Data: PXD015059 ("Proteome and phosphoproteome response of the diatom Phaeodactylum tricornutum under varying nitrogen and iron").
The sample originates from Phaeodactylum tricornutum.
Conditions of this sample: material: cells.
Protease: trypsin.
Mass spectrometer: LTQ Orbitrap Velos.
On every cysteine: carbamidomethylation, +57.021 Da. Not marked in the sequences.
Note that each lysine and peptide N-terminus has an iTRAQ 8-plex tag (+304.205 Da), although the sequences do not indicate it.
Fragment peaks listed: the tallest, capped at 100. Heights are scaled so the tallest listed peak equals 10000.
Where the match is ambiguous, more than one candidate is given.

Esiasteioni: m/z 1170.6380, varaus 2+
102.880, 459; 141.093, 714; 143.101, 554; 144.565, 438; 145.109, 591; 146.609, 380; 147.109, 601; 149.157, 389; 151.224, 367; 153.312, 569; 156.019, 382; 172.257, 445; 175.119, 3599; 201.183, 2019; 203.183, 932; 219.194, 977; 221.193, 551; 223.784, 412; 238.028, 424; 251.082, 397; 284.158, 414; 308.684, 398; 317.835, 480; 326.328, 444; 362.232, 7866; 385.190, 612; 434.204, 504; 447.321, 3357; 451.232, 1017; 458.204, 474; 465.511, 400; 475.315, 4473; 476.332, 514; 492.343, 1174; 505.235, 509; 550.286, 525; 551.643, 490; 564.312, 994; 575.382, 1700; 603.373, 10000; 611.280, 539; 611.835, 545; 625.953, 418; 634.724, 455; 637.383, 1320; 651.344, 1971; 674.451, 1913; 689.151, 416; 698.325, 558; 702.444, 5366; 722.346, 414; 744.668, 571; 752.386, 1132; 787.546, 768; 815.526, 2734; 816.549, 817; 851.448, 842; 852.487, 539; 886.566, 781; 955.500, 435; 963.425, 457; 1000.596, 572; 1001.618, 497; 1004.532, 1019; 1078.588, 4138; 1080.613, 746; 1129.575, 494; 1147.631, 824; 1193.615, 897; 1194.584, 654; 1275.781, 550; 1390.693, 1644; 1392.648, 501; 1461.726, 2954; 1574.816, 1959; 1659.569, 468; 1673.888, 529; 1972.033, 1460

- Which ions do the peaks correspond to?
  175.119 -> y1, 451.232 -> y3, 564.312 -> y4, 651.344 -> y5, 752.386 -> y6, 851.448 -> y7, 1078.588 -> y9, 1193.615 -> y10, 362.232 -> b1, 475.315 -> b2, 603.373 -> b3, 702.444 -> b4, 815.526 -> b5, 886.566 -> b6, 1000.596 -> b7, 1147.631 -> b8, 434.204 -> y3-17, 1390.693 -> y12-64, 1461.726 -> y13-64, 1574.816 -> y14-64, 1673.888 -> y15-64, 447.321 -> a2, 575.382 -> a3, 674.451 -> a4

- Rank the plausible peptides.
  GLQVIANM(+15.99)DQVVTSLFER
Probability: 99%
Also possible: none in contention

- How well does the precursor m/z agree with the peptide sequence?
  Theoretical m/z = 1170.6304, thus error = +6.5 ppm.

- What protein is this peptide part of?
  PCI domain-containing protein (PTTT1_LOCUS39520, A0A8J9TBQ1), residues 135 to 152.